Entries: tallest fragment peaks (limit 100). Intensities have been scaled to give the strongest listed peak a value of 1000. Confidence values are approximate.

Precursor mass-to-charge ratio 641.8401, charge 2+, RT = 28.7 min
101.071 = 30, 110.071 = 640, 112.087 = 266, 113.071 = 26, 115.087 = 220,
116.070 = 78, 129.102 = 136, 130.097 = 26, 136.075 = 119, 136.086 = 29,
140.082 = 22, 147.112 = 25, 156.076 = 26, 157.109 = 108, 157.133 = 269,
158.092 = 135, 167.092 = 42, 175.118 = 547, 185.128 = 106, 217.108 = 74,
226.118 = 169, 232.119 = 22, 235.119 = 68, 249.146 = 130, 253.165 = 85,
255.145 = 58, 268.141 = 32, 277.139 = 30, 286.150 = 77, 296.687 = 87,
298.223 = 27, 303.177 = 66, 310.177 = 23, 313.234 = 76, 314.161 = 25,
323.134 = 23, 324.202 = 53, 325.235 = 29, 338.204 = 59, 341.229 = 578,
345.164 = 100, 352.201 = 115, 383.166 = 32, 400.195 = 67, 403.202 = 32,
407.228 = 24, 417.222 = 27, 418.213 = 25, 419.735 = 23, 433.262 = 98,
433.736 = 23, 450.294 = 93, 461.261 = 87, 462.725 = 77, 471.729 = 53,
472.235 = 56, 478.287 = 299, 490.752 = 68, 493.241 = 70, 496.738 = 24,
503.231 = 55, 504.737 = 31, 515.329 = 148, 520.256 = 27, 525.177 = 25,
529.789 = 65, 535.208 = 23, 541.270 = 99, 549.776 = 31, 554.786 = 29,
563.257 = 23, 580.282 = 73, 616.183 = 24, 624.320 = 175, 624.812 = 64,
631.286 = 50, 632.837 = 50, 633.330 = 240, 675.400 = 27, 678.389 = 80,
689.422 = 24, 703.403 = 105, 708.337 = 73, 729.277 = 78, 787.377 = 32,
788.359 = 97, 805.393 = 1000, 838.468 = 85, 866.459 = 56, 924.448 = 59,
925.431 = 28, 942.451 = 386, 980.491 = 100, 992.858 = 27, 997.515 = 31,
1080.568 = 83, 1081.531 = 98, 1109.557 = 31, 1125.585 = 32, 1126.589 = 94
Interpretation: AIRHPQYNQR (99%)
Modifications: none
Monoisotopic mass: 1281.6691 Da
Explained intensity: 70%
Bonds covered: 8 of 9
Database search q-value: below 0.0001
Order taken from the database: A1-I2
Fragment annotation: 175.118 -> y1 | 303.177 -> y2 | 417.222 -> y3 | 580.282 -> y4 | 708.337 -> y5 | 805.393 -> y6 | 403.202 -> y6++ | 942.451 -> y7 | 471.729 -> y7++ | 549.776 -> y8++ | 185.128 -> b2 | 341.229 -> b3 | 478.287 -> b4 | 703.403 -> b6 | 352.201 -> b6++ | 866.459 -> b7 | 433.736 -> b7++ | 980.491 -> b8 | 490.752 -> b8++ | 554.786 -> b9++ | 157.109 -> y1-H2O | 158.092 -> y1-NH3 | 286.150 -> y2-NH3 | 400.195 -> y3-NH3 | 563.257 -> y4-NH3 | 788.359 -> y6-NH3 | 925.431 -> y7-NH3 | 1081.531 -> y8-NH3 | 541.270 -> y8-NH3++ | 324.202 -> b3-NH3 | 461.261 -> b4-NH3 | 157.133 -> a2 | 313.234 -> a3 | 450.294 -> a4 | 675.400 -> a6 | 838.468 -> a7 | 632.837 -> p-H2O++ | 633.330 -> p-NH3++ | 226.118 -> internal PQ | 235.119 -> internal HP | 631.286 -> internal PQYNQ | 101.071 -> immonium Q | 110.071 -> immonium H | 112.087 -> immonium R-NH3 | 136.075 -> immonium Y | 472.235 -> y7++ isotope

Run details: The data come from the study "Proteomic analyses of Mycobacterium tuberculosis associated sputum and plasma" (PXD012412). The study's record names Mycobacterium tuberculosis and Homo sapiens. Proteins digested by filter-aided sample preparation (FASP) with trypsin; shotgun LC-MS/MS on an Ultimate 3000 nano-LC coupled to a Q Exactive mass spectrometer, data-dependent acquisition. Digestion enzyme: trypsin. Acquisition details: instrument Q Exactive, fragmentation HCD.